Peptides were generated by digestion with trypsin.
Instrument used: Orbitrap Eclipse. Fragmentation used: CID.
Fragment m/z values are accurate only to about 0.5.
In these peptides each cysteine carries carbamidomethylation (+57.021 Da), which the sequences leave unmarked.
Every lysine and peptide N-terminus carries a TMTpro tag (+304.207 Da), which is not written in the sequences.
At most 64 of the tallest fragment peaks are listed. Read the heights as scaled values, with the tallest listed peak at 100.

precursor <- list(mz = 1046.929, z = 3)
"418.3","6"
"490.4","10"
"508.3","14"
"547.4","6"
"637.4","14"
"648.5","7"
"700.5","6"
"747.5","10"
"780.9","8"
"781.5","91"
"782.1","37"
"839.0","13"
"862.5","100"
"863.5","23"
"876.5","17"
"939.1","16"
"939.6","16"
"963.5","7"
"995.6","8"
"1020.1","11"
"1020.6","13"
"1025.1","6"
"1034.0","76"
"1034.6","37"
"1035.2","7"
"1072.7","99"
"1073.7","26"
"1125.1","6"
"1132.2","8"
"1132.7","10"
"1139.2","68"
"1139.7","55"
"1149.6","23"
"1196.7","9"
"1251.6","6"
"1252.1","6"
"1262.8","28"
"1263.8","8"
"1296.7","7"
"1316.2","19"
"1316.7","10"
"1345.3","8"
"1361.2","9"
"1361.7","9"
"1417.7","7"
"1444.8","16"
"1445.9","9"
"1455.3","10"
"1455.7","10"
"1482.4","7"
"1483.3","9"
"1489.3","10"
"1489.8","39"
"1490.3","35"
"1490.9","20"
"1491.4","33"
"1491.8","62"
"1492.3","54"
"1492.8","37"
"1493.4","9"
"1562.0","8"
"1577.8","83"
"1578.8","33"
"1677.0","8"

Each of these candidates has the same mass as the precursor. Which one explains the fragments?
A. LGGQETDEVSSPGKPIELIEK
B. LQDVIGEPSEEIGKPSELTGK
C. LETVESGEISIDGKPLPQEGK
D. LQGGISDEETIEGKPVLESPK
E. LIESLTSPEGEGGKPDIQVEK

Chosen: C (LETVESGEISIDGKPLPQEGK). Matched fragment ions of the b and y series: 5 for A, 6 for B, 28 for C, 7 for D and 7 for E.

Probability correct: 0.99
Explained peaks: {"y2": 508.3, "y3": 637.4, "y5": 862.5, "y7": 1072.7, "y9": 1562.0, "y9(2+)": 781.5, "y10": 1677.0, "y10(2+)": 839.0, "y12(2+)": 939.1, "y13(2+)": 995.6, "y16(2+)": 1132.2, "y17(2+)": 1196.7, "y19(2+)": 1296.7, "y20(2+)": 1361.2, "b1": 418.3, "b2": 547.4, "b3": 648.5, "b4": 747.5, "b5": 876.5, "b6": 963.5, "b7": 1020.6, "b8": 1149.6, "b9": 1262.8, "b12": 1577.8, "b14(2+)": 1034.0, "b16(2+)": 1139.2, "b18(2+)": 1252.1, "b19(2+)": 1316.2, "y2-18": 490.4, "b11-18": 1444.8, "b14-18(2+)": 1025.1, "y5+i": 863.5, "y7+i": 1073.7, "b9+i": 1263.8, "b11-18+i": 1445.9, "b12+i": 1578.8}